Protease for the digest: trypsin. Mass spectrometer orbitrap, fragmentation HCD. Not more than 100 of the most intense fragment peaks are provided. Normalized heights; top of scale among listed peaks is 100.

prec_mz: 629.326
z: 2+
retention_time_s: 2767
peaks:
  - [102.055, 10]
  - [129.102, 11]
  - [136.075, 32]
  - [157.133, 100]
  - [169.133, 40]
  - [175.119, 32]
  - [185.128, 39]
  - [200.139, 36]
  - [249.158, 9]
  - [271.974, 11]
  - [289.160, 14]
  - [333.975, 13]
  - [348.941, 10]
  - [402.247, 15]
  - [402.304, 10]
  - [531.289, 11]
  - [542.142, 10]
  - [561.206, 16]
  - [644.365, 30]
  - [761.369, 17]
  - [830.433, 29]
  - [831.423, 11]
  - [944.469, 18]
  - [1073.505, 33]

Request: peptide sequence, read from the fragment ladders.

Neutral mass 1256.637 Da (precursor m/z 629.326, 2+).

y ladder as read from the C-terminus, with water plus a proton (19.018) as the base:
y1 175.119: +156.101 = R
y(n) 289.160: +114.041 = tentatively N, or G + G
y(n) 402.247: +113.087 = L/I
y(n) 531.289: +129.042 = E
y(n) 644.365: +113.076 = L/I
y(n) 830.433: +186.068 = a mass that would fit W, or A + D, or E + G
y(n) 944.469: +114.036 = N
y(n) 1073.505: +129.036 = E
Gap between the last y ion and the whole peptide (MH+): 184.14 = a mass that would fit A + L/I

What the steps support is [184.14]EN[186.068]LEL[114.041]R; they leave the rest open. I and L are not distinguished.

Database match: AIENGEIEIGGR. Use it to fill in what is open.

Gap 184.14 -> AI (184.121)
Gap 186.068 -> GE (186.064)
Gap 114.041 -> GG (114.043)
The whole peptide comes to 1256.636 Da, against 1256.637 measured.

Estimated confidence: almost certain
Ion assignments: 175.12 [y1 +R], 289.16 [y3 +GG], 402.25 [y4 +I], 531.29 [y5 +E], 644.37 [y6 +I], 830.43 [y8 +GE], 944.47 [y9 +N], 1073.51 [y10 +E], 185.13 [b2 +AI], 157.13 [a2], 102.06 [Imm-E]